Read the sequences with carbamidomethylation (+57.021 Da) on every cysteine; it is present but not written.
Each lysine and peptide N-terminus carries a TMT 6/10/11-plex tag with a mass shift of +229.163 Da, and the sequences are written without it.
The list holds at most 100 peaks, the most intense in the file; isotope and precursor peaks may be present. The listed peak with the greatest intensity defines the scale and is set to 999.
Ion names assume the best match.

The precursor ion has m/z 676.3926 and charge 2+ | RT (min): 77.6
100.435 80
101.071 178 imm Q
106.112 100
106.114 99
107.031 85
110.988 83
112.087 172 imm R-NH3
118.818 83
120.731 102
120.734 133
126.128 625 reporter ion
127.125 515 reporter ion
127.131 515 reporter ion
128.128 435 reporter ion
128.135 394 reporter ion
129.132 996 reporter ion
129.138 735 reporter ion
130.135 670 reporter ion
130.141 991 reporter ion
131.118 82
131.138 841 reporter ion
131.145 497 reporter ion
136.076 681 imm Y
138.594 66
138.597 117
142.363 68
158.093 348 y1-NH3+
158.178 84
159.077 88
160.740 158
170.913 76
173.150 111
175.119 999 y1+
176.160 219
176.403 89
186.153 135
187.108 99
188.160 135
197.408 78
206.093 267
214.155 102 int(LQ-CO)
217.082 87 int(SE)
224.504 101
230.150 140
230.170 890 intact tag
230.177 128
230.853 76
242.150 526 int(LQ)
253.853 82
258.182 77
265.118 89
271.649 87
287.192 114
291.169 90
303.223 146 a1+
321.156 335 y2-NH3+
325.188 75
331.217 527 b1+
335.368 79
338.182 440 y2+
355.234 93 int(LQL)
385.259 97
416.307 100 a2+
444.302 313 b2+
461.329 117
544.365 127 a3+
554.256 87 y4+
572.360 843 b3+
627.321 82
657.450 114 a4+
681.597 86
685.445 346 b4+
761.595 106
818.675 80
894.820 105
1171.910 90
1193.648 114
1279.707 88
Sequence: TLQLISEYR
Confidence: confident
PTMs: only the fixed ones | Mass error: -0.3 ppm | Matched intensity: 76% | Cleavages seen: 7 of 8 | From protein: LD26477p (Vostok, Q7K4R2) | Protein's organism: Drosophila melanogaster | Neutral mass: 1350.771 Da

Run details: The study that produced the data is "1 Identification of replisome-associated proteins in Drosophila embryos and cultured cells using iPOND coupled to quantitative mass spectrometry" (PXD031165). Organism: Drosophila melanogaster. The digesting enzyme was trypsin. Fragmentation by HCD.